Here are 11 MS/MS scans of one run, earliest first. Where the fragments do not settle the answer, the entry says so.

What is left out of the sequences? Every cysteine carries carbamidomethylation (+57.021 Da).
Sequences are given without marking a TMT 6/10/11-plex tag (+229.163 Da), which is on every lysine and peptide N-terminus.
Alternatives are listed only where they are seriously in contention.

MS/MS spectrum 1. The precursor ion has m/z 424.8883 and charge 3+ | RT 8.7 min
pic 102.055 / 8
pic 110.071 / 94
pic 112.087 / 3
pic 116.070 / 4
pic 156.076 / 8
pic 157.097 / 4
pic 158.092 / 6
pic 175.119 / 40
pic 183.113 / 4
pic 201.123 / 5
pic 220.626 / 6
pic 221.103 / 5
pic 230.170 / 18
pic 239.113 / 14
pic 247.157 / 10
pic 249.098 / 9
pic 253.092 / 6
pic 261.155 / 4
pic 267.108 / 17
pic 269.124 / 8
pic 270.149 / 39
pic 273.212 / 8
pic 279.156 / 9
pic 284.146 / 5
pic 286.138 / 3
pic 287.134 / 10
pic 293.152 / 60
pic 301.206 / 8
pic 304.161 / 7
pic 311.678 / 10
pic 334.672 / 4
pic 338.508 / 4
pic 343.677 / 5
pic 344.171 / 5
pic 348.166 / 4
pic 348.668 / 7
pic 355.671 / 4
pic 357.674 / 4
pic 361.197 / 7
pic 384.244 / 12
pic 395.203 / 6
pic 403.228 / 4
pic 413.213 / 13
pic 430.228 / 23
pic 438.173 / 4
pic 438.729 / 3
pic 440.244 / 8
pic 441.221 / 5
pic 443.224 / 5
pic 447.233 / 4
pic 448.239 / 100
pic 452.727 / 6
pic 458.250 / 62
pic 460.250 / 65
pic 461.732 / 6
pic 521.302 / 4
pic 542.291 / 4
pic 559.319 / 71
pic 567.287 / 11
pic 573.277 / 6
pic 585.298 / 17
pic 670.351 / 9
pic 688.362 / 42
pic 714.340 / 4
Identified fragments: 175.119 y1 +R; 304.161 y2 +E; 403.228 y3 +V; 460.250 y4 +G; 559.319 y5 +V; 688.362 y6 +E; 413.213 y7++ +H; 448.239 b1 +W(diox); 585.298 b2 +H; 293.152 b2++; 714.340 b3 +E; 357.674 b3++; 158.092 y1-NH3; 287.134 y2-NH3; 443.224 y4-NH3; 542.291 y5-NH3; 670.351 y6-H2O; 567.287 b2-H2O; 284.146 b2-H2O++; 348.668 b3-H2O++; 157.097 int(VG); 239.113 int(HE-CO); 249.098 int(HE-H2O); 267.108 int(HE); 286.138 int(EVG); 102.055 imm(E); 110.071 imm(H); 112.087 imm(R-NH3); 230.170 cleaved tag
Candidates:
- W(diox)HEVGVER (prob. 0.90)
Modified residues: dioxidation on W1
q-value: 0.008

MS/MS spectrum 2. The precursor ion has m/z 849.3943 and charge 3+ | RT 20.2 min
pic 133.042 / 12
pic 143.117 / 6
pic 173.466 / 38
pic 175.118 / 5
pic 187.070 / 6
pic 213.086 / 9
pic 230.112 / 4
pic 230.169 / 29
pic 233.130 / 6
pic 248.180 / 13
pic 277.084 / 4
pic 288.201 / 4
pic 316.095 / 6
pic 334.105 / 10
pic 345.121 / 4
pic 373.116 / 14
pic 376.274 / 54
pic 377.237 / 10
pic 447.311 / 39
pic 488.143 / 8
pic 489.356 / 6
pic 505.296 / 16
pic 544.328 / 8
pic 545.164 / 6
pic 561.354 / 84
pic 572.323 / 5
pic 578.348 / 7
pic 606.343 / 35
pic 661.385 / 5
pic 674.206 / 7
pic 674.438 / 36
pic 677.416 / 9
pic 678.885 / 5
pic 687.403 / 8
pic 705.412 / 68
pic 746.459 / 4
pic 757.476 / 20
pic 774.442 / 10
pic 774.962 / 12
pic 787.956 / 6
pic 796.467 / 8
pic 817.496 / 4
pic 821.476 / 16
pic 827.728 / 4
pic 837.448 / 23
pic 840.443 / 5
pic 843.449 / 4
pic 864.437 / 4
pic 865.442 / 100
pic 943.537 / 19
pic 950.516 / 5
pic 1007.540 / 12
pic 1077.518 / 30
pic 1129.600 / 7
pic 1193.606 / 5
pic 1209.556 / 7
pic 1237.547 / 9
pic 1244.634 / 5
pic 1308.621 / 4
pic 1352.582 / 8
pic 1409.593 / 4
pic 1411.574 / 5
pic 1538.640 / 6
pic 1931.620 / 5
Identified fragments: 376.274 y1 +K; 447.311 y2 +A; 561.354 y3 +N; 674.438 y4 +I; 821.476 y5 +M(ox); 950.516 y6 +E; 1007.540 y7 +G; 1193.606 y9 +GE; 1308.621 y10 +N(deam); 377.237 b1 +F; 505.296 b2 +Q; 606.343 b3 +T; 705.412 b4 +V; 865.442 b5 +C; 1077.518 b7 +PD; 1237.547 b8 +C; 1352.582 b9 +N(deam); 1409.593 b10 +G; 1538.640 b11 +E; 544.328 y3-NH3; 757.476 y5-CH4SO; 943.537 y7-CH4SO; 1129.600 y9-CH4SO; 1244.634 y10-CH4SO; 687.403 b4-H2O; 578.348 a3; 677.416 a4; 837.448 a5; 1209.556 a8; 827.728 prec-CH4SO+++; 187.070 int(GE); 213.086 int(PD); 230.112 int(QT); 277.084 int(EM(ox)); 316.095 int(GEM(ox)-H2O); 334.105 int(GEM(ox)); 373.116 int(CPD); 488.143 int(PDCN(deam)); 545.164 int(PDCN(deam)G); 674.206 int(PDCN(deam)GE); 133.042 imm(C(cam)); 230.169 cleaved tag
Candidates:
- FQTVCPDCN(deam)GEGEM(ox)INAK isolated at M+1 (prob. 0.90)
Modified residues: deamidation on N9 and oxidation on M14

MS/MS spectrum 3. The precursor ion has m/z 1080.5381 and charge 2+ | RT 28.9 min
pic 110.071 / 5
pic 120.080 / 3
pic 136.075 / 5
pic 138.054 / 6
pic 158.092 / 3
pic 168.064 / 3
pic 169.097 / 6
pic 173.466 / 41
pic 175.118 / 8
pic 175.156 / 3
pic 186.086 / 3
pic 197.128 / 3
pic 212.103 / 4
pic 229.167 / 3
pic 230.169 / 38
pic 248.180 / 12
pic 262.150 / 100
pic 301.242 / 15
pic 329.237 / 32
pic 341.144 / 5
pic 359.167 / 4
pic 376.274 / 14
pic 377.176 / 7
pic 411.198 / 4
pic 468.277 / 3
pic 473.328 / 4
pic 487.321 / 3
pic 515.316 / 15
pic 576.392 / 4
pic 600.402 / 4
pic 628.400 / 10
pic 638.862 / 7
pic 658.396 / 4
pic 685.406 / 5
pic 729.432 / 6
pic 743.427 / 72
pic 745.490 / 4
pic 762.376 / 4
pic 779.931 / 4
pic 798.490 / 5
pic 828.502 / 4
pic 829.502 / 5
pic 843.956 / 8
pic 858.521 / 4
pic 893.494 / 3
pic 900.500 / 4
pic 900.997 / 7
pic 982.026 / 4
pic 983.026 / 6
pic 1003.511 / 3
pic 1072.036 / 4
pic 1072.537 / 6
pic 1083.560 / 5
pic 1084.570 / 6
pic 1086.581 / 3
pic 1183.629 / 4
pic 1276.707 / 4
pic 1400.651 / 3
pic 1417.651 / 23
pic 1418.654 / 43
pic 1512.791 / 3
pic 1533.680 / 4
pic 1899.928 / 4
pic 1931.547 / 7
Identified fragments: 175.118 y1 +R; 262.150 y2 +S; 377.176 y3 +N(deam); 762.376 y7; 1417.651 y13; 329.237 b1 +V; 515.316 b2 +W; 628.400 b3 +L; 743.427 b4 +D; 1083.560 b7 +PNE; 158.092 y1-NH3; 359.167 y3-H2O; 301.242 a1; 487.321 a2; 600.402 a3; 186.086 int(NA); 212.103 int(PN); 341.144 int(PNE); 230.169 cleaved tag; 1084.570 b7 iso1
Candidates:
- VWLDPNEVSEISNAN(deam)SR (prob. 0.98)
Modified residues: deamidation on N15
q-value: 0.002

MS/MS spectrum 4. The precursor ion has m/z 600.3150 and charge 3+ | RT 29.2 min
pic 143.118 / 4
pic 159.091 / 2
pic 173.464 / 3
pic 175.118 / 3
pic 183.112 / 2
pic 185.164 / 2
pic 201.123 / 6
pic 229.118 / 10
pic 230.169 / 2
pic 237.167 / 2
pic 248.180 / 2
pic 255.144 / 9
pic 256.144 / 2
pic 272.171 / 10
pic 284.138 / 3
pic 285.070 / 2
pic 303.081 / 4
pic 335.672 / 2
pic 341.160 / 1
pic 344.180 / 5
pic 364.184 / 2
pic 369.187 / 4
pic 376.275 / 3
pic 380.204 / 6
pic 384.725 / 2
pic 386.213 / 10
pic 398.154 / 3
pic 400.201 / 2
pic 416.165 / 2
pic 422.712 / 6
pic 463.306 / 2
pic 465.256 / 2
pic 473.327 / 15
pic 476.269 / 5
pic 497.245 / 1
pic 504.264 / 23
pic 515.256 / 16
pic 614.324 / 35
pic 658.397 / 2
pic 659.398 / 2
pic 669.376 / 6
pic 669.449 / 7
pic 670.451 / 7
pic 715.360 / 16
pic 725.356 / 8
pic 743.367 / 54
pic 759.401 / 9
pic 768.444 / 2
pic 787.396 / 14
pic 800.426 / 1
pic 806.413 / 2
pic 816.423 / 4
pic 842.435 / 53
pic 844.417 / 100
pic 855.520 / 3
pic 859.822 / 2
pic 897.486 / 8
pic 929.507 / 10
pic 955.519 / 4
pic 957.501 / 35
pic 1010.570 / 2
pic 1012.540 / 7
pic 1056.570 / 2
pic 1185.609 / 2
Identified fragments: 175.118 y1 +R; 272.171 y2 +P; 386.213 y3 +N; 515.256 y4 +E; 614.324 y5 +V; 743.367 y6 +E; 842.435 y7 +V; 955.519 y8 +I; 1012.540 y9 +G; 504.264 b2 +Q(-nh3)Y; 787.396 b4 +PW; 844.417 b5 +G; 957.501 b6 +I; 1056.570 b7 +V; 1185.609 b8 +E; 255.144 y2-NH3; 369.187 y3-NH3; 497.245 y4-H2O; 725.356 y6-H2O; 476.269 a2; 759.401 a4; 816.423 a5; 929.507 a6; 201.123 int(VE-CO); 229.118 int(VE); 256.144 int(PW-CO); 284.138 int(PW); 341.160 int(PWG); 159.091 imm(W); 230.169 cleaved tag
Candidates:
- Q(-nh3)YPWGIVEVENPR (prob. 0.75)
- none of these (prob. 0.25)

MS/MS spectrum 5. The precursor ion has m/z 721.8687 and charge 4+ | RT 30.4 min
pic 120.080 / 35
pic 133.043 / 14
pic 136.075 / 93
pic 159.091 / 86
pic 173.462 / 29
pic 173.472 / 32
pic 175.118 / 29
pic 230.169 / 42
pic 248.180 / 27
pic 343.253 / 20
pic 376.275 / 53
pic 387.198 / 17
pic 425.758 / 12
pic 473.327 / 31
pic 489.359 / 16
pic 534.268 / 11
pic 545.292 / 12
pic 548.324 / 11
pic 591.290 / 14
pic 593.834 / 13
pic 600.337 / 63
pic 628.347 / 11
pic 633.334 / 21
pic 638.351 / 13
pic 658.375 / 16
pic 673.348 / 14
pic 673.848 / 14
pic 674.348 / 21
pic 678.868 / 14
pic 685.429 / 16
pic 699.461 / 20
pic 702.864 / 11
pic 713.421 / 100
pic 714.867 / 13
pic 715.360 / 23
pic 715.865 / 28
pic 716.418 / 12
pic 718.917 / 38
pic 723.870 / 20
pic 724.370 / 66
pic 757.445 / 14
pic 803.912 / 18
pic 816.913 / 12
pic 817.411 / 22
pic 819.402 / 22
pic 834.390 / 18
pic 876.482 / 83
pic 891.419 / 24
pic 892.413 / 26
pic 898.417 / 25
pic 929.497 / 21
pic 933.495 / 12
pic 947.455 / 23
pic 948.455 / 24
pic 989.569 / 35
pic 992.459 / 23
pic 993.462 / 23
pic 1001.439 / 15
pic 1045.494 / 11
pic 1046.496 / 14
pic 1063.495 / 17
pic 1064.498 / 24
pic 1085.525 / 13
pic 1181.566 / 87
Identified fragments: 175.118 y1 +R; 387.198 y3 +PD; 534.268 y4 +F; 633.334 y5 +V; 819.402 y7 +AD; 947.455 y8 +Q; 1181.566 y10 +PH; 591.290 y10++; 898.417 y17++; 343.253 b1 +L; 600.337 b3 +PC; 713.421 b4 +I; 876.482 b5 +Y; 989.569 b6 +L; 685.429 a4; 120.080 imm(F); 133.043 imm(C(cam)); 136.075 imm(Y); 230.169 cleaved tag; 948.455 y8 iso1
Candidates:
- LPCIYLVDSGGANLPHQADVFPDR isolated at M+1 (prob. 0.90)
- LPCIYLVDSGGAN(deam)LPHQADVFPDR (prob. 0.10)
Modified residues: only the fixed ones
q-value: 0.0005

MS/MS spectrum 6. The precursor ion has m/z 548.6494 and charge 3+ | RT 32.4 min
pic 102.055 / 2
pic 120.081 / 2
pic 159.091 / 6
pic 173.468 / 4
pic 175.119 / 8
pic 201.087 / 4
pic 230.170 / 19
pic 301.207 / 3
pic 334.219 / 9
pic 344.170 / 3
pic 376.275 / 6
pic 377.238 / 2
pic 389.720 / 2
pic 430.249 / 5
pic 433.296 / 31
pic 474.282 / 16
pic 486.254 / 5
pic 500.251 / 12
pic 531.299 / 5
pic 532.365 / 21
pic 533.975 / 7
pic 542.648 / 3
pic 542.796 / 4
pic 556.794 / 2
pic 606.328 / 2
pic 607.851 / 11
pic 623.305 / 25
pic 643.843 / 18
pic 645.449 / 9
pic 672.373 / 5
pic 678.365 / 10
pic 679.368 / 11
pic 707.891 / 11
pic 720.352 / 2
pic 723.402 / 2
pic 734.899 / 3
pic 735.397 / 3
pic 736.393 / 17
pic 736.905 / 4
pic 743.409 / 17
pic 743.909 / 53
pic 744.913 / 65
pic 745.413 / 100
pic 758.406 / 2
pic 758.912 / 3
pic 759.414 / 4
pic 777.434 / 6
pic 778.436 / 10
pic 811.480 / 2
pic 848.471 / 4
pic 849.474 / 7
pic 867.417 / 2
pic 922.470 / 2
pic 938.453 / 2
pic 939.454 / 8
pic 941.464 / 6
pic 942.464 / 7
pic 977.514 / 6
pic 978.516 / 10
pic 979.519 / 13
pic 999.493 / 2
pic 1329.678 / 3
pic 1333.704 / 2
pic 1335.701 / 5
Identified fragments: 376.275 y1 +K; 433.296 y2 +G; 532.365 y3 +V; 645.449 y4 +I; 607.851 y9++; 672.373 y10++ +E; 301.207 b1 +A; 430.249 b2 +E; 531.299 b3 +T; 678.365 b4 +F; 777.434 b5 +V; 848.471 b6 +A; 999.493 b7 +E(na); 542.648 prec-H2O+++; 102.055 imm(E); 120.081 imm(F); 230.170 cleaved tag
Candidates:
- AETFVAEIVGK with a sodium ion in place of a proton (+21.982 Da); the site is not settled (prob. 0.90)

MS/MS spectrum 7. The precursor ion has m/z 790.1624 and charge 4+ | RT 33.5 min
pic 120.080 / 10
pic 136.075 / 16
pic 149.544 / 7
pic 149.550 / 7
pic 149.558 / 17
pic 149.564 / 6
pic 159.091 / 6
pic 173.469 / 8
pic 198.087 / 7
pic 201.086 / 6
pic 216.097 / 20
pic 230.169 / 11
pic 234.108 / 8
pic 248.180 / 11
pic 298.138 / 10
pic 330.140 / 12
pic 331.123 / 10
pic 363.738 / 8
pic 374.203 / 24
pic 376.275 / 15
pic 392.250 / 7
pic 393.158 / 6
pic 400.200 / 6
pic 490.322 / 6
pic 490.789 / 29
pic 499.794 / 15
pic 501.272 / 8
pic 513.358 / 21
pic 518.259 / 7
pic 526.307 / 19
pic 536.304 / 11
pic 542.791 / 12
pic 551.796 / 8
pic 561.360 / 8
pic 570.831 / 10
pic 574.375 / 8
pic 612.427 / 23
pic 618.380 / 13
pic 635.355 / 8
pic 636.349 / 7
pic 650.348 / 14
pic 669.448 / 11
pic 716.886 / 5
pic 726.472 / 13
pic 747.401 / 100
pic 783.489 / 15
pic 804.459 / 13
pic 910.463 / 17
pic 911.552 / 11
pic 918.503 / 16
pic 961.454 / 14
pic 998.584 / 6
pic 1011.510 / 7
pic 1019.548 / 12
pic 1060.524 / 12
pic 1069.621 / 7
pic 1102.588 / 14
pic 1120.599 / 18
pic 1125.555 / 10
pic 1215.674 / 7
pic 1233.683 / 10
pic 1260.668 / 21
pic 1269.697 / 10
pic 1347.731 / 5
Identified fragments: 376.275 y1 +K; 536.304 y2 +C; 650.348 y3 +N; 747.401 y4 +P; 374.203 y4++; 910.463 y5 +Y; 1011.510 y6 +T; 1125.555 y7 +N; 513.358 b3 +IAV; 612.427 b4 +V; 669.448 b5 +G; 726.472 b6 +G; 783.489 b7 +G; 911.552 b8 +Q; 998.584 b9 +S; 1069.621 b10 +A; 1269.697 b12 +AE; 198.087 int(QS-H2O); 201.086 int(AE); 216.097 int(QS); 330.140 int(GGQS); 120.080 imm(F); 136.075 imm(Y); 230.169 cleaved tag
Candidates:
- IAVVGGGQSAAEIFM(ox)NLQNTYPNCK isolated at M+1 (prob. 0.95)
Modified residues: oxidation on M15
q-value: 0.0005

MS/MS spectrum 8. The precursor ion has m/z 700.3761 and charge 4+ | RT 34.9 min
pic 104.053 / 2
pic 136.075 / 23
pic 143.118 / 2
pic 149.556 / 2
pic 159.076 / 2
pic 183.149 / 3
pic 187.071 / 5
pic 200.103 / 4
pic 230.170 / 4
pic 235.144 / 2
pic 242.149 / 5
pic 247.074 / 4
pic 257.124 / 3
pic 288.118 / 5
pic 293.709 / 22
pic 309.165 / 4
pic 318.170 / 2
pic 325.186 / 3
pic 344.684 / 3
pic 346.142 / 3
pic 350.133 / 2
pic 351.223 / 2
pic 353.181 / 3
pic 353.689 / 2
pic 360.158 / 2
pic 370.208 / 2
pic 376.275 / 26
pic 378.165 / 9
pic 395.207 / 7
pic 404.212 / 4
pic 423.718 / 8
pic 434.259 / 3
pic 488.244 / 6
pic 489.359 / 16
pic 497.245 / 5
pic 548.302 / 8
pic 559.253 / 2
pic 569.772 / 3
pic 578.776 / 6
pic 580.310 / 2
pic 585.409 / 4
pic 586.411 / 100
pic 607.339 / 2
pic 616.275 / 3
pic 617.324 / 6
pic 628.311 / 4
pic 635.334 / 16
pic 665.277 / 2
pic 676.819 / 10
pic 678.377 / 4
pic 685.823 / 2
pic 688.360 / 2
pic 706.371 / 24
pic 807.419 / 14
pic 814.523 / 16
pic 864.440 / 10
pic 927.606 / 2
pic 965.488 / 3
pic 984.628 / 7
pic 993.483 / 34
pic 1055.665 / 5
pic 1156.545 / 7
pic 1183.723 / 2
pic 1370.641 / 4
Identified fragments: 376.275 y1 +K; 489.359 y2 +L; 586.411 y3 +P; 293.709 y3++; 351.223 y4++ +D; 814.523 y5 +L; 927.606 y6 +I; 984.628 y7 +G; 1055.665 y8 +A; 1183.723 y9 +Q; 434.259 b2 +GF; 548.302 b3 +N; 635.334 b4 +S; 706.371 b5 +A; 807.419 b6 +T; 864.440 b7 +G; 993.483 b8 +E; 1156.545 b9 +Y; 1370.641 b11 +VD; 617.324 b4-H2O; 688.360 b5-H2O; 607.339 a4; 678.377 a5; 965.488 a8; 159.076 int(SA); 187.071 int(GE); 200.103 int(QA); 242.149 int(IQ); 247.074 int(DM); 257.124 int(QAG); 288.118 int(TGE); 346.142 int(VDM); 350.133 int(GEY); 360.158 int(DMI); 370.208 int(IQAG); 378.165 int(YVD); 104.053 imm(M); 136.075 imm(Y); 230.170 cleaved tag
Candidates:
- GFNSATGEYVDMIQAGILDPLK isolated at M+1 (prob. 0.99)
Modified residues: only the fixed ones
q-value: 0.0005

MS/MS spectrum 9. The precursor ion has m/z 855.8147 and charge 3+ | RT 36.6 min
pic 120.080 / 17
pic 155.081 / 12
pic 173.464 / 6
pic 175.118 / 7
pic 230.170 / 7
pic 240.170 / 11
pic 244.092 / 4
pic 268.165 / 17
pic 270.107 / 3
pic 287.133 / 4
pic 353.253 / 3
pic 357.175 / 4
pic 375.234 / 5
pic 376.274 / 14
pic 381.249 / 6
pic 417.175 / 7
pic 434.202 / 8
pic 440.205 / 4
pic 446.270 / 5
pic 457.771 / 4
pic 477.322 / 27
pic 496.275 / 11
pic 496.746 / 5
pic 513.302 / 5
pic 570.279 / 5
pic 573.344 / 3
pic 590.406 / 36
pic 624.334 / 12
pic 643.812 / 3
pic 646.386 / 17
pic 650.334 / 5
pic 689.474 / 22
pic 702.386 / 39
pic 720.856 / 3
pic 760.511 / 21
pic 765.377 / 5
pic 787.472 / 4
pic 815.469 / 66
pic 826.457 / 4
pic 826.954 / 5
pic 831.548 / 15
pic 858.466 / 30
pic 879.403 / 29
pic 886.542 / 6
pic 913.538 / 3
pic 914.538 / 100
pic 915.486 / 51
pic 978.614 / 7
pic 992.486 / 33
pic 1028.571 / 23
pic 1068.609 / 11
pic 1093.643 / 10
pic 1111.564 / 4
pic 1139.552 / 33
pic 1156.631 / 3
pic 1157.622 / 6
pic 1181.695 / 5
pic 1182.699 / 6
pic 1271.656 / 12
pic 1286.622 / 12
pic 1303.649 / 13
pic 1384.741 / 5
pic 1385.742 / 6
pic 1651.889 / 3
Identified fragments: 175.118 y1 +R; 375.234 y3 +SL; 446.270 y4 +A; 646.386 y6 +SL; 858.466 y8 +PD; 915.486 y9 +G; 1028.571 y10 +L; 1156.631 y11 +Q; 1271.656 y12 +N(deam); 1384.741 y13 +L; 1651.889 y16 +PGI; 826.457 y16++; 573.344 b3 +ELT; 702.386 b4 +E; 815.469 b5 +L; 914.538 b6 +V; 1068.609 b8 +PG; 1181.695 b9 +I; 787.472 a5; 886.542 a6; 155.081 int(PG); 244.092 int(N(deam)Q); 268.165 int(PGI); 270.107 int(GPD); 357.175 int(LN(deam)Q); 381.249 int(PGIL); 496.275 int(PGILN(deam)); 624.334 int(PGILN(deam)Q); 230.170 cleaved tag; 826.954 y16++ iso1; 1182.699 b9 iso1; 1385.742 y13 iso1
Candidates:
- ELTELVPGILN(deam)QLGPDSLASLR (prob. 0.80)
- ELTELVPGILNQ(deam)LGPDSLASLR (prob. 0.20)

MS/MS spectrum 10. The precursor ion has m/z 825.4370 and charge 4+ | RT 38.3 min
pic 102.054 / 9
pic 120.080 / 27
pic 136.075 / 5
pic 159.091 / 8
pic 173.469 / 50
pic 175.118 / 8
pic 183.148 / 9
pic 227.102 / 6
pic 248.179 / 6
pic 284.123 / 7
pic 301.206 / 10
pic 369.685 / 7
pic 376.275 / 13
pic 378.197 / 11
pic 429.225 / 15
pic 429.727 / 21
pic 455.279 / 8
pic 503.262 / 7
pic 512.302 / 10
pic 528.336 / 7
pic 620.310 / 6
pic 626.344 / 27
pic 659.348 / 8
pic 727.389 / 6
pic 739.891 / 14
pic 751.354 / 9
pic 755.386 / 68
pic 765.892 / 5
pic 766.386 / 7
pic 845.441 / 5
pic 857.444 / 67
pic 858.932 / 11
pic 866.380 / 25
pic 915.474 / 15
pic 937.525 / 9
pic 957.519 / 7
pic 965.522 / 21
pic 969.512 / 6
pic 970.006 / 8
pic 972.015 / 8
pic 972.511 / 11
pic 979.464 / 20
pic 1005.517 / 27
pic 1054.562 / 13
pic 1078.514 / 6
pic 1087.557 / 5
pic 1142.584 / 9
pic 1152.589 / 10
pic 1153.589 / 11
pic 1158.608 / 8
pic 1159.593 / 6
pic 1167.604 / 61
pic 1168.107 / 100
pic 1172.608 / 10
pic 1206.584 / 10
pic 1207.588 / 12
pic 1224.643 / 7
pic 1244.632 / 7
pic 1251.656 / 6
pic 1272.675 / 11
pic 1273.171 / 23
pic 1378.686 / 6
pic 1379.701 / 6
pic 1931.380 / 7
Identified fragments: -
Candidates: no peptide assigned

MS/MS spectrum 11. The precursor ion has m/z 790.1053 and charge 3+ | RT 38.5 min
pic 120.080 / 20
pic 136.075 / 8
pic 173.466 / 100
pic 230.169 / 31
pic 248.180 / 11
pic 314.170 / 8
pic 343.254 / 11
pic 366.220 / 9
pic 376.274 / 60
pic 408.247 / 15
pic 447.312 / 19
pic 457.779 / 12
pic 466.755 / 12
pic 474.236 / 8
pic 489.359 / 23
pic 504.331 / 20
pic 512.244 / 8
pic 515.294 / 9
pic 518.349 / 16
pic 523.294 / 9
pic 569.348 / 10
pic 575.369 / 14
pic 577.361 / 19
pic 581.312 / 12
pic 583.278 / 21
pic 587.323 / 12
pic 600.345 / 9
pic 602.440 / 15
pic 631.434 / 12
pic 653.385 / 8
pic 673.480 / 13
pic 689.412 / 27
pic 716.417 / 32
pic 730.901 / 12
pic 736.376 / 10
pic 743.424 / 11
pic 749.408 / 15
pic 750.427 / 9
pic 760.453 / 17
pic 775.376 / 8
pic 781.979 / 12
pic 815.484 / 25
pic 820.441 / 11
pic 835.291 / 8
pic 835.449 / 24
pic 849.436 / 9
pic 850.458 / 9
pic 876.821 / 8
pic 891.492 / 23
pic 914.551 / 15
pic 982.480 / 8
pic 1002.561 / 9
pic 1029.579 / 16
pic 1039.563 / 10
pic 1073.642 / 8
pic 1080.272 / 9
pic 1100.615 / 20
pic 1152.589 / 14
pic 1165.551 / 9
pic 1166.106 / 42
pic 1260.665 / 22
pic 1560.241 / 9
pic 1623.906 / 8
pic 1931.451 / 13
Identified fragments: 376.274 y1 +K; 504.331 y2 +Q; 575.369 y3 +A; 689.412 y4 +N; 760.453 y5 +A; 343.254 b1 +L; 569.348 b3 +PE; 716.417 b4 +F; 815.484 b5 +V; 914.551 b6 +V; 1029.579 b7 +D; 1100.615 b8 +A; 743.424 y5-NH3; 314.170 int(VVD); 120.080 imm(F); 230.169 cleaved tag
Candidates:
- LPEFVVDAVNFM(ox)ANAQK isolated at M+1 (prob. 0.90)
Modified residues: oxidation on M12
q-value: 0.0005

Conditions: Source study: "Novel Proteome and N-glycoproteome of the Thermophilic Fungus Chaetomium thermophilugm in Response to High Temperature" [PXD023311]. Organism(s): Thermochaetoides thermophila. Recorded for this sample: strain: CGMCC 3.17990; material: mycelium; medium: CCM medium; time: 3 days growth; temperature: 30, 50 and 55 °C mixed in one TMT set; fraction: 7. Protease: trypsin. Fragmentation was carried out by HCD, with Q Exactive Plus as the instrument.